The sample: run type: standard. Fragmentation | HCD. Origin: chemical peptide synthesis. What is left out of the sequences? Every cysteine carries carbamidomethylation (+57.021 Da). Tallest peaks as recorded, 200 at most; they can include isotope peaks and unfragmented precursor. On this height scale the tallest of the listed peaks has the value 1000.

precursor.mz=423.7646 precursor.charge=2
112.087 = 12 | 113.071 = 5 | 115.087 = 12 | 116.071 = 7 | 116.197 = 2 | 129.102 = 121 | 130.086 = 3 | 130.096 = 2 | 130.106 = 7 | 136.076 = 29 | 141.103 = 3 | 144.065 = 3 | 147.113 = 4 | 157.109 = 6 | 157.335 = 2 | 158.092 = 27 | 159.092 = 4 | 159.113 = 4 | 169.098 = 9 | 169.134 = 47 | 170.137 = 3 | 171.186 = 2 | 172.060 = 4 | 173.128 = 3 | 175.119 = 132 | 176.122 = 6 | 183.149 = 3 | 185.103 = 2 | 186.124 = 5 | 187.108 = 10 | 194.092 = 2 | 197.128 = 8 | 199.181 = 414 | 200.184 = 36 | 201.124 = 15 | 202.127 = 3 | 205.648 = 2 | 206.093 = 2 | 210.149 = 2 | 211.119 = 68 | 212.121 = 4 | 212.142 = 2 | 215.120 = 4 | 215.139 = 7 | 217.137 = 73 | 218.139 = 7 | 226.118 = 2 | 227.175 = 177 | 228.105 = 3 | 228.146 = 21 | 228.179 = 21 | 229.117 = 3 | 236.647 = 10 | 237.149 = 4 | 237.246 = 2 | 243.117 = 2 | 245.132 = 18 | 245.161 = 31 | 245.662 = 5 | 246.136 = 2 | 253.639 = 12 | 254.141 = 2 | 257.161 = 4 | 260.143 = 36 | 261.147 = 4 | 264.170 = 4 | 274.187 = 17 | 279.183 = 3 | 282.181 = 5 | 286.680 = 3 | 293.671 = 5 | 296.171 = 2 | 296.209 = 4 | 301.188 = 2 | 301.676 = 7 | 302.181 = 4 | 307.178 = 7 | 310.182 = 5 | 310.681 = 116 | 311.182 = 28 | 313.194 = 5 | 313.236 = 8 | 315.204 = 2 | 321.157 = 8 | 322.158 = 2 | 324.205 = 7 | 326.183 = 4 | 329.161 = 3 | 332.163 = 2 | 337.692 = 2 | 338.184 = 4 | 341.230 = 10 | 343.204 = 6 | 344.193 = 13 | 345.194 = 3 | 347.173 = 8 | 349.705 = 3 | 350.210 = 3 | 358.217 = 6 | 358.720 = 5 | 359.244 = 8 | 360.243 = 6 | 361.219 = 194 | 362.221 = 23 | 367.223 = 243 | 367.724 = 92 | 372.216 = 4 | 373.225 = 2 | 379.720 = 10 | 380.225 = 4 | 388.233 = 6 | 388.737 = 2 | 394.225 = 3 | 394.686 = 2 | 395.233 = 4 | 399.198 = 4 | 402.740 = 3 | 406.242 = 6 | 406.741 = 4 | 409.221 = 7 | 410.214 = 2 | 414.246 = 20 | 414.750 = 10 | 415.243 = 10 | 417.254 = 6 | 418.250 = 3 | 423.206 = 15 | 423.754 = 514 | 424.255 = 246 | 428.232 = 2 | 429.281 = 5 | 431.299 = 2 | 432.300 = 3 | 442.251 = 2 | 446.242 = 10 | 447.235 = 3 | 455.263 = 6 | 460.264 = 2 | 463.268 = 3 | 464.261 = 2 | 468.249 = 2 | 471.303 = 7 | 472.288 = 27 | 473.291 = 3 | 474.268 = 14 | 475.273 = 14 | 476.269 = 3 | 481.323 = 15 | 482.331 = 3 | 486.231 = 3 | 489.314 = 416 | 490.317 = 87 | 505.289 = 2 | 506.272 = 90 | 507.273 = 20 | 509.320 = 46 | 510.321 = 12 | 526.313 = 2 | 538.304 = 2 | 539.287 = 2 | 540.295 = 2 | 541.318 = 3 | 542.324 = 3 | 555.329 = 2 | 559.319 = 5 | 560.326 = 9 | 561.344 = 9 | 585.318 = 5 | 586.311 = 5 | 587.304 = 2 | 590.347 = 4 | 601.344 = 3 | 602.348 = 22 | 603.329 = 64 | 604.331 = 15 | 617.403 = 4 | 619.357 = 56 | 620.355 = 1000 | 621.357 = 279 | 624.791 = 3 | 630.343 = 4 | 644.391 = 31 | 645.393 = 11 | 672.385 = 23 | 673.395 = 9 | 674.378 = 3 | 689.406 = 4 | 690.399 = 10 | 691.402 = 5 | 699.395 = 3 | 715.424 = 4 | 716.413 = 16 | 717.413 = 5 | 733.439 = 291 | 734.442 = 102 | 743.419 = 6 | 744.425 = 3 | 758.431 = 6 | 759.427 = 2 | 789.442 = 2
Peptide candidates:
1. ILMKSVR (confidence 99%)
PTMs: none; Calculated mass: 845.5157 Da; Precursor error: -1.2 ppm; Share of listed intensity explained: 68%; Bond coverage: 6 of 6; Measured neutral mass: 845.515 Da
Assignments: 620.355 y5; 489.314 y4; 199.181 a2; 733.439 y6; 621.357 y5 13C; 367.223 y6^2; 361.219 y3; 227.175 b2; 175.119 y1; 310.681 y5^2; 734.442 y6 13C; 367.724 y6^2 13C; 490.317 y4 13C; 217.137 internal-LM-CO; 603.329 y5-NH3; 260.143 internal-MK; 200.184 a2 13C; 245.161 y4^2; 311.182 y5^2 13C; 472.288 y4-NH3; 158.092 y1-NH3; 362.221 y3 13C; 602.348 y5-H2O; 228.179 b2 13C; 245.132 internal-LM; 274.187 y2; 716.413 y6-NH3; 604.331 y5-NH3 13C; 344.193 y3-NH3; 112.087 immonium R-NH3; 236.647 y4-NH3^2; 446.242 internal-MKSV; 187.108 internal-SV; 169.098 internal-SV-H2O; 347.173 internal-MKS; 301.676 y5-H2O^2; 471.303 y4-H2O; 218.139 internal-LM-CO 13C; 157.109 y1-H2O; 358.217 b3; 176.122 y1 13C; 717.413 y6-NH3 13C; 245.662 y4^2 13C; 715.424 y6-H2O; 257.161 y2-NH3; 159.113 internal-SV-CO; 302.181 y5-H2O^2 13C; 237.149 y4-NH3^2 13C; 261.147 internal-MK 13C; 473.291 y4-NH3 13C; 345.194 y3-NH3 13C; 373.225 internal-LMK; 315.204 internal-KSV; 246.136 internal-LM 13C; 555.329 b5-H2O